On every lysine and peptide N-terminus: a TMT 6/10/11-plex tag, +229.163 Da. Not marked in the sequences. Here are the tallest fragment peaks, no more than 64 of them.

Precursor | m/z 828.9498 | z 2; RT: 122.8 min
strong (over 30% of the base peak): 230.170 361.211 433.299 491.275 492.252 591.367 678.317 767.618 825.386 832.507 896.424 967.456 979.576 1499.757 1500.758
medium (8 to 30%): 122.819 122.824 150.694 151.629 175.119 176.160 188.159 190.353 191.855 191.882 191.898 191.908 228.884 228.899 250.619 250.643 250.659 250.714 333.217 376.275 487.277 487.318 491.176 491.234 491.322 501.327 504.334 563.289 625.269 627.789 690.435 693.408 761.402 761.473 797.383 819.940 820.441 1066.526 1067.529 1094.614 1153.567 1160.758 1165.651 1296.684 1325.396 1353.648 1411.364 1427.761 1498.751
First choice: MMADFAAVSAGK
Confidence: 99%
PTMs: only the fixed ones
Mass error: +4.2 ppm
Share of listed intensity explained: 53%
Bond coverage: 11 of 11
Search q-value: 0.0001
Observed mass: 1655.885 Da
Explained peaks: intact tag (230.170), a1 (333.217), b1 (361.211), y1 (376.275), y2 (433.299), b2 (492.252), y3 (504.334), b3 (563.289), y4 (591.367), b4 (678.317), y5 (690.435), y6 (761.473), prec-H2O++ (819.940), prec-NH3++ (820.441), b5 (825.386), y7 (832.507), b6 (896.424), b7 (967.456), y8 (979.576), b8 (1066.526), y9 (1094.614), b9 (1153.567), y10 (1165.651), y11 (1296.684)

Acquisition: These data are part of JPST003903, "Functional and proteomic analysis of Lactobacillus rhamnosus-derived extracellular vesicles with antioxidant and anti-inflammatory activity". Sample: Lacticaseibacillus rhamnosus. Conditions of this sample: strain: BS-Pro-8 (KCTC 15876BP); material: bacterial vesicles (extracellular vesicles and cell-derived vesicles, pooled); method: TMT 6-plex, nano-LC C18, Orbitrap Exploris 480; tmt channels: extracellular vesicles and cell-derived vesicles. For digestion, trypsin was used. Fragmentation was done with HCD.